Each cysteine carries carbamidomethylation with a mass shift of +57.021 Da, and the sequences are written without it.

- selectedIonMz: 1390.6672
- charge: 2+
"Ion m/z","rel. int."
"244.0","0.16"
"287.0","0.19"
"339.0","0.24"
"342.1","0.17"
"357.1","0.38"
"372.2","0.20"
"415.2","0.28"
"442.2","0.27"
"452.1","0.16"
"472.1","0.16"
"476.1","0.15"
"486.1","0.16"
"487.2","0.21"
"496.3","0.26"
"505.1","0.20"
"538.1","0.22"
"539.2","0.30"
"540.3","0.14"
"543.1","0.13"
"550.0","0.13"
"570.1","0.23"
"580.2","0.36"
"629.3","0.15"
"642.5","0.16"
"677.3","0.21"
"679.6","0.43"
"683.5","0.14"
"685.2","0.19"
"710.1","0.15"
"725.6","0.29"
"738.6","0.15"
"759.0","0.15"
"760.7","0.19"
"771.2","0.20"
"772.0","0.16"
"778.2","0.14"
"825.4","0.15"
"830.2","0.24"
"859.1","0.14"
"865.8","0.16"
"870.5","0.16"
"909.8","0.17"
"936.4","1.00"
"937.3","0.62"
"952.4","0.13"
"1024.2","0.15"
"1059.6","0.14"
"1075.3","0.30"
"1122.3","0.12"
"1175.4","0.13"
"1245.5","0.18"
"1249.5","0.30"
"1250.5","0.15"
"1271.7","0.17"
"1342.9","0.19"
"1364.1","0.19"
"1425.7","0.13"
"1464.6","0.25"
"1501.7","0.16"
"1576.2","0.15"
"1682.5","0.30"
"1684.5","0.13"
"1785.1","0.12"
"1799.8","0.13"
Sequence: IENLITEAVDFATNSPEPGSDELYR
Assignment confidence: fairly high
Theoretical neutral mass: 2779.3188 Da; Precursor error: +0.4 ppm; Matched intensity: 31%; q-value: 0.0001; Protein match: Pyruvate dehydrogenase E1 component subunit alpha (pdhA, Q10UV4); Protein positions: 313-337; Taxon: Trichodesmium erythraeum; Measured neutral mass: 2779.320 Da; Residues whose order the peaks leave open: I1-N3, L4-D10, T13-N14, S15-E17, P18-D21, E22-R25
Fragment assignments: b(3) at 357.1, a(4) at 442.2, b(4)-H2O at 452.1, y(4) at 580.2, y(5)-H2O at 677.3, y(8) at 936.4, y(8) 13C at 937.3, b(11) at 1245.5, y(11) at 1249.5, y(11) 13C at 1250.5, y(13) at 1464.6, y(15) at 1682.5

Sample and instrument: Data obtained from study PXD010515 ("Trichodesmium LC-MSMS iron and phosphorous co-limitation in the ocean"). The sample material stems from Trichodesmium erythraeum IMS101. Sample details: strain: IMS101. The proteins were cleaved with trypsin. The peptides were measured on Orbitrap Fusion. Fragment masses are of low resolution, good to about 0.5 m/z.